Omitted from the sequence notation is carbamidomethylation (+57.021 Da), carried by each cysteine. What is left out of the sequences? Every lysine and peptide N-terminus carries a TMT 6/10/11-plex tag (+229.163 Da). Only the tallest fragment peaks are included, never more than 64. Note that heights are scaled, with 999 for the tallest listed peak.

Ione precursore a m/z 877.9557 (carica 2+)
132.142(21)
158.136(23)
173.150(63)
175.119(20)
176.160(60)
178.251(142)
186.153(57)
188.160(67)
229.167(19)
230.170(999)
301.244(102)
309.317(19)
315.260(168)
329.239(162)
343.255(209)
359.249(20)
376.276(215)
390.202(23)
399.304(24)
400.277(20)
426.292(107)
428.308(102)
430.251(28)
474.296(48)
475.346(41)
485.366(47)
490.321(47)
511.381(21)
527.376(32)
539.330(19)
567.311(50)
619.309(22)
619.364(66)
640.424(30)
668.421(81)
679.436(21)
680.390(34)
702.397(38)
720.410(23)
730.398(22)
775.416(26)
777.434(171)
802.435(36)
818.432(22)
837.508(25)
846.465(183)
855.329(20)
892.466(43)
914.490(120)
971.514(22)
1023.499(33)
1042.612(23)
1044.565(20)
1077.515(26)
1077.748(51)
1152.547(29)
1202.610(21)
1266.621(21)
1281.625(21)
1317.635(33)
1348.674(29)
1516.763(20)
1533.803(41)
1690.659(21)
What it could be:
1. LMIEM[+15.9949]DGTENK (prob. 75%)
2. LM[+15.9949]IEMDGTENK (prob. 20%)
Species: Homo sapiens | Precursor neutral mass: 1753.897 Da
Peak assignments (first sequence):
132.142(21) (?)
158.136(23) (?)
173.150(63) (?)
175.119(20) (?)
176.160(60) (?)
178.251(142) (?)
186.153(57) (?)
188.160(67) (?)
229.167(19) (?)
230.170(999) (whole tag)
301.244(102) (?)
309.317(19) (?)
315.260(168) (a1)
329.239(162) (?)
343.255(209) (b1)
359.249(20) (y1-NH3)
376.276(215) (y1)
390.202(23) (?)
399.304(24) (?)
400.277(20) (?)
426.292(107) (?)
428.308(102) (?)
430.251(28) (?)
474.296(48) (b2)
475.346(41) (?)
485.366(47) (?)
490.321(47) (y2)
511.381(21) (?)
527.376(32) (?)
539.330(19) (?)
567.311(50) (?)
619.309(22) (?)
619.364(66) (y3)
640.424(30) (?)
668.421(81) (?)
679.436(21) (?)
680.390(34) (?)
702.397(38) (y4-H2O)
720.410(23) (y4)
730.398(22) (?)
775.416(26) (?)
777.434(171) (y5)
802.435(36) (?)
818.432(22) (?)
837.508(25) (?)
846.465(183) (?)
855.329(20) (?)
892.466(43) (y6)
914.490(120) (b6-CH4SO)
971.514(22) (b7-CH4SO)
1023.499(33) (?)
1042.612(23) (?)
1044.565(20) (?)
1077.515(26) (?)
1077.748(51) (?)
1152.547(29) (?)
1202.610(21) (?)
1266.621(21) (?)
1281.625(21) (y9)
1317.635(33) (?)
1348.674(29) (y10-CH4SO)
1516.763(20) (?)
1533.803(41) (?)
1690.659(21) (?)

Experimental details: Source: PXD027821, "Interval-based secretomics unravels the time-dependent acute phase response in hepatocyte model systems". The biological material was derived from Homo sapiens. Sample details: material: secretome (cell culture supernatant). Protein cleavage by trypsin. The instrument was Q Exactive.